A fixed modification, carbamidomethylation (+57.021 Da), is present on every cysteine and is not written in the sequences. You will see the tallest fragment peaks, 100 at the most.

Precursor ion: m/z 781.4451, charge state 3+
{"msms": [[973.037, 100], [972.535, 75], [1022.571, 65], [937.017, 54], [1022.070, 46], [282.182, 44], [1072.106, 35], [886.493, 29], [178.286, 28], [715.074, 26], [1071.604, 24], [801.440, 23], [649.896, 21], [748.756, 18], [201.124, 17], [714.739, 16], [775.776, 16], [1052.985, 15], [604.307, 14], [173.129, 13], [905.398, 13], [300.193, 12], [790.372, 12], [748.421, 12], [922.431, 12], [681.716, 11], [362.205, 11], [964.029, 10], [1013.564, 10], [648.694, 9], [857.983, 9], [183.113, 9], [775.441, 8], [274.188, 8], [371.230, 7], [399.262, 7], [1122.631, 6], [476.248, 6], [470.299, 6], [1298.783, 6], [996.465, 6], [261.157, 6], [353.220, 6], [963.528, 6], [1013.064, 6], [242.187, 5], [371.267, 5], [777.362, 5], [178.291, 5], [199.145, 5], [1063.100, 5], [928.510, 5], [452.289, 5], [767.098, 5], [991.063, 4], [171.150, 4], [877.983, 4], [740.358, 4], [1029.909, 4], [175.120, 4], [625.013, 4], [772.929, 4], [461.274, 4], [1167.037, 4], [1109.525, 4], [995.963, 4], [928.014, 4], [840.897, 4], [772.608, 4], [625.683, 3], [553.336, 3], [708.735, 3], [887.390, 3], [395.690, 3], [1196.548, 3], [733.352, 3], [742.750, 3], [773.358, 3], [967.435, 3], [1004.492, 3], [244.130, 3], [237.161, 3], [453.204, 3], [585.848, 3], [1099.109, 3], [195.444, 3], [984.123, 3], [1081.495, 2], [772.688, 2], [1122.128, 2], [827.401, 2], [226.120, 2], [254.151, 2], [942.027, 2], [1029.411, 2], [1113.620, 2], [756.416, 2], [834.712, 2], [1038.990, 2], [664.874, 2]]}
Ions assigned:
973.037,y18^2+ isotope
972.535,y18^2+
1022.571,y19^2+ isotope
937.017,y17^2+
1022.070,y19^2+
282.182,b3-18
1072.106,y20^2+ isotope
886.493,y16^2+
715.074,y20^3+ isotope
1071.604,y20^2+
801.440,y14^2+
649.896,y11^2+
748.756,y21^3+ isotope
201.124,b2
714.739,y20^3+
775.776,precursor-17^3+
173.129,a2
300.193,b3
748.421,y21^3+
681.716,y19^3+
362.205,y3
964.029,y18-17^2+
1013.564,y19-17^2+
857.983,y15^2+
183.113,b2-18
775.441,precursor-18^3+
371.230,int TVVA
399.262,b4
1122.631,y21^2+ isotope
470.299,b5
1298.783,y11
261.157,y2
963.528,y18-18^2+
1013.064,y19-18^2+
371.267,a4
199.145,int VV
1063.100,y20-17^2+
928.510,y17-17^2+
452.289,b5-18
991.063,b19^2+
171.150,int VV-28
877.983,y16-17^2+
772.929,y13^2+
461.274,y4
928.014,y17-18^2+
553.336,b6-18
244.130,y2-17
585.848,y10^2+
1122.128,y21^2+
1113.620,y21-17^2+
664.874,b13^2+
Top hit: VTVVATGIGMDKRPEITLVTNK - high, 99%
Modified residues: none; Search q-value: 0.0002; Source protein: Cell division protein FtsZ (ftsZ, P0A9A8); Protein positions: 308-329; Observed mass: 2341.313 Da
Looks chimeric with: ATVDKPCPVNM[+15.9949]TNHVYFNLDGEQSDVR [z=4] - y1 175.120, y2 274.188, y4 476.248, y5 604.307, y6 733.352, y7 790.372, y8 905.398

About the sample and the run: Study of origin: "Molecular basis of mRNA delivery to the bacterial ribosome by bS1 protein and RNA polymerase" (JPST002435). The specimen is from Escherichia coli. Conditions of this sample: fraction: peptide SEC fraction 7. The digestion used trypsin. Tandem mass spectra were obtained on Orbitrap Fusion Lumos by means of HCD fragmentation.